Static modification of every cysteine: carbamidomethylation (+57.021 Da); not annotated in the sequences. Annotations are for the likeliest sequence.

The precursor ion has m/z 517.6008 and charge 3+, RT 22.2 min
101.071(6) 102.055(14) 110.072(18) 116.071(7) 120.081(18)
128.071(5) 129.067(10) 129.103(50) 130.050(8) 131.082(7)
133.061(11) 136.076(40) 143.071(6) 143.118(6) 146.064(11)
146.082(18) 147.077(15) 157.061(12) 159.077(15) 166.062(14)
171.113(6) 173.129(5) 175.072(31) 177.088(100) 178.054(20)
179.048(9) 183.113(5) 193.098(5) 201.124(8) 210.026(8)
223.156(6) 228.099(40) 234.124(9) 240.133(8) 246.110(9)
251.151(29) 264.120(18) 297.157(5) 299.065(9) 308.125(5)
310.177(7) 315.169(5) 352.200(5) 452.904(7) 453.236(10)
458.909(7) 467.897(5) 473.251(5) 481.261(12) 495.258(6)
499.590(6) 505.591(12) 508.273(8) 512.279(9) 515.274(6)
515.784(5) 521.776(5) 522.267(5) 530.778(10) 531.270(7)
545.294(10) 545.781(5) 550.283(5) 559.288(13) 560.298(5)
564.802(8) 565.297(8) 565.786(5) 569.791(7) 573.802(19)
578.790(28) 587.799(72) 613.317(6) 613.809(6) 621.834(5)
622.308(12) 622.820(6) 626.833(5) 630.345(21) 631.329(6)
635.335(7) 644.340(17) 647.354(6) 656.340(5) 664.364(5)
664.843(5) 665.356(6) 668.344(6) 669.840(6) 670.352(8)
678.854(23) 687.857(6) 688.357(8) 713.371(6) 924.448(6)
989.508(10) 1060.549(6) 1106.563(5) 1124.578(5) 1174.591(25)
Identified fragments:
177.088: y2+
264.120: y3+
251.151: b2+
352.200: b3+
989.508: b9+
495.258: b9++
1060.549: b10+
530.778: b10++
559.288: b11++
1174.591: b12+
587.799: b12++
644.340: b13++
687.857: b14++
159.077: y2-H2O+
246.110: y3-H2O+
521.776: b10-H2O++
522.267: b10-NH3++
550.283: b11-H2O++
578.790: b12-H2O++
635.335: b13-H2O++
678.854: b14-H2O++
223.156: a2+
101.071: AG-CO internal
129.067: AG internal
143.118: GL-CO internal
147.077: SS-CO internal
157.061: SS-H2O internal
171.113: GL internal
173.129: LS-CO internal
175.072: SS internal
183.113: LS-H2O internal
201.124: LS internal
308.125: SGY internal
315.169: GGLS internal
110.072: imm. H
136.076: imm. Y
688.357: b14++ isotope
Candidate: IHTKTTSGYAGGLSSA
Confidence: 99%
Modifications: none; Calculated monoisotopic mass: 1549.7736 Da; Error: +4.5 ppm; Cleavages seen: 8 of 15; Protein match: Keratin, type II cytoskeletal 8 (KRT8, P05787); Location: 411-426; Organism: Homo sapiens; Residues whose order the peaks leave open: I1-H2, K4-Y9, S15-A16

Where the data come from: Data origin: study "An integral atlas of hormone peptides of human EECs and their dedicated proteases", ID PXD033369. Species: Homo sapiens. Conditions of this sample: genotype: wild type. Take into account that no protease digestion was applied to these peptides. What were the spectra measured on? Orbitrap Exploris 480.